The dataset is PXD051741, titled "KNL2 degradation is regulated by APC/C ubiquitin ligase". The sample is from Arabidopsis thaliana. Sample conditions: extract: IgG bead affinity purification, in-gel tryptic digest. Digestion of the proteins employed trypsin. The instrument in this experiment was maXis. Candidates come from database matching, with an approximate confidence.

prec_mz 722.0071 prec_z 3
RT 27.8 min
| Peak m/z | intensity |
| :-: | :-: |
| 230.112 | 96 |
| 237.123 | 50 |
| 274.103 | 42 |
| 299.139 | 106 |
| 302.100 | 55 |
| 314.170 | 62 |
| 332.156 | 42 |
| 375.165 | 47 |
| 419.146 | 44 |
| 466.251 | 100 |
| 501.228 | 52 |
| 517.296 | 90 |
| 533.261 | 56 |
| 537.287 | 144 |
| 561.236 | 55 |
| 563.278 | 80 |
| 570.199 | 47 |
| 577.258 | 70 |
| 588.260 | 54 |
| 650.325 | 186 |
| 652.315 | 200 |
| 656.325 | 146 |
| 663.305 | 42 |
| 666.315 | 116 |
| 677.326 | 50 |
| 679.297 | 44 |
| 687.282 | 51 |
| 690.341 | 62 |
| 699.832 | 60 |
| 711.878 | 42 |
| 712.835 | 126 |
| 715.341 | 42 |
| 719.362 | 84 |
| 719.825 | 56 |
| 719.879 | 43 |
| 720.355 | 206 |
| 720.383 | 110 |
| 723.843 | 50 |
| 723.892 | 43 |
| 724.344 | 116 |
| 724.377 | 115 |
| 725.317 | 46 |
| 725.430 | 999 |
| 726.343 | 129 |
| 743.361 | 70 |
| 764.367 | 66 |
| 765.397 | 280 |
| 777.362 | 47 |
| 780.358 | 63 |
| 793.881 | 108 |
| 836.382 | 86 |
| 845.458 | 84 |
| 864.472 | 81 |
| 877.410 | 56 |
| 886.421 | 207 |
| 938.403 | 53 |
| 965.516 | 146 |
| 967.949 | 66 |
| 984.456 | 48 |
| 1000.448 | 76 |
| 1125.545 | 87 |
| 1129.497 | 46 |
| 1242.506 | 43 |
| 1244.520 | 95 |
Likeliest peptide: GATYGQTSSPFGNNNHAEIAK (90%)
Modified residues: none
Error: +0.6 ppm
Share of listed intensity explained: 22%
Measured neutral mass: 2162.999 Da
Order not shown by the fragments: G1-T3, G5-Q6, P10-K21
Marked peaks: 765.397 (y7-NH3) | 886.421 (y17²⁺) | 656.325 (y12²⁺) | 793.881 (y15²⁺) | 230.112 (b3) | 1000.448 (b20-H2O²⁺) | 743.361 (y14²⁺) | 967.949 (y18²⁺) | 314.170 (int(AEI)) | 699.832 (y13²⁺) | 877.410 (y17-H2O²⁺) | 561.236 (b6-NH3) | 375.165 (b4-H2O) | 679.297 (b7)